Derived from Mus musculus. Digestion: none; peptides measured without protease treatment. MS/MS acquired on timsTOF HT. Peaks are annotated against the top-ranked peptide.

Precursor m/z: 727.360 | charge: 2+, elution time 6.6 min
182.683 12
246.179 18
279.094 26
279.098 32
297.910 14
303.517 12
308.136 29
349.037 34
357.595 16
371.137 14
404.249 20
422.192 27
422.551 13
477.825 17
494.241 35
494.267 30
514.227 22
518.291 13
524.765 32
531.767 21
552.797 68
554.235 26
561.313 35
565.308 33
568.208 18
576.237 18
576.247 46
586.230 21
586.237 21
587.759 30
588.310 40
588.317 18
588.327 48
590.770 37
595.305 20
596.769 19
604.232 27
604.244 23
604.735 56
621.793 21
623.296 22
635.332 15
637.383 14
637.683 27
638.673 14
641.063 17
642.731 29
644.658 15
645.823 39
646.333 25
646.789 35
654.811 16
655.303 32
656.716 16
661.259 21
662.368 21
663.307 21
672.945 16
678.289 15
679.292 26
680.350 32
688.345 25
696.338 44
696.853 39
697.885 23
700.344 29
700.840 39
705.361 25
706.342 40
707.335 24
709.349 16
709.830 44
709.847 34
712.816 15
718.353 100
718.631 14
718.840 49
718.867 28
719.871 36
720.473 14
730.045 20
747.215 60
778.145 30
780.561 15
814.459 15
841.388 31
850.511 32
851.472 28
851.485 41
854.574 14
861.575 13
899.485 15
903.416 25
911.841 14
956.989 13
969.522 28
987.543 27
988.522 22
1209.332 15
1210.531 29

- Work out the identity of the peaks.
  246.179 y2
279.098 b2
404.249 y4
494.267 y9++
518.291 y5
554.235 b10++
576.237 a5
586.230 b5-H2O
588.310 y11++
604.232 b5
645.823 y12++
661.259 b6
718.353 parent-H2O++
718.840 parent-NH3++
969.522 y9-H2O
987.543 y9

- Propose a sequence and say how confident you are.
  YDSTHGKFNGTVK
ID confidence: near certain
Not ruled out: none in contention